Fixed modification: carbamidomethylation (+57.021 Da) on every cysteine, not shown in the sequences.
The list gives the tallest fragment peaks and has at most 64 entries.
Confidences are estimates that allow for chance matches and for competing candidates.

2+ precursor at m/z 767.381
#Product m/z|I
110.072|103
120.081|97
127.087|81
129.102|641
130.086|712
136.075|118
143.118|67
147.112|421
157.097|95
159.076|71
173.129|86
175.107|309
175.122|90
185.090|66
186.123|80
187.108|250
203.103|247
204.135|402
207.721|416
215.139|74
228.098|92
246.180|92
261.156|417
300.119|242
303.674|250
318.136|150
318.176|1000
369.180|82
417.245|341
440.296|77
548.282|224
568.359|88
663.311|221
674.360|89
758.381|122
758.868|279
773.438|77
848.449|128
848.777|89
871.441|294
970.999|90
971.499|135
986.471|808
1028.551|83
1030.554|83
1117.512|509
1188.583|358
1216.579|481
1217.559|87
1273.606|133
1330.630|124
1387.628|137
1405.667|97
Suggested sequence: RGIIQGMDDMVGGGK
Probability correct: 0.98
Alternative assignments: none close
Chemical formula: C62H108N20O21S2
Intensity explained: 69%
Bond coverage: 9 of 14
Protein: Elongation factor G (fusA, A0A0J5VT33)
Labelled peaks: 129.102: y1-H2O; 130.086: y1-NH3; 147.112: y1; 157.097: internal VG; 186.123: y2-H2O; 187.108: y2-NH3; 204.135: y2; 261.156: y3; 318.176: y4; 417.245: y5; 440.296: b4; 548.282: y6; 568.359: b5; 663.311: y7; 758.381: parent-H2O++; 758.868: parent-NH3++; 871.441: b8; 986.471: b9; 1117.512: b10; 1188.583: a11; 1216.579: b11; 1273.606: b12; 1330.630: b13; 1387.628: b14

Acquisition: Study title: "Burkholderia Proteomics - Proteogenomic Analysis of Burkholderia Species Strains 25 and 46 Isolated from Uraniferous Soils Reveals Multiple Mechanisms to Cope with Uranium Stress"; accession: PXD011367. The biological material was derived from Burkholderia sp. H5.7(2011). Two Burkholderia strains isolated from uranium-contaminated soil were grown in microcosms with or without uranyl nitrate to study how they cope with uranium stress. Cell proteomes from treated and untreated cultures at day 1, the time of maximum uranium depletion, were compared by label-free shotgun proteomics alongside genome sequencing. Experimental condition: strain: SRS-46; genome: SAMN08567954; material: cells; treatment: uranyl nitrate; dose: 1000 µM uranium; time: 1 day; medium: 4 M medium with 0.04% yeast extract. Peptides were produced with trypsin as the protease. These spectra were measured on Q Exactive.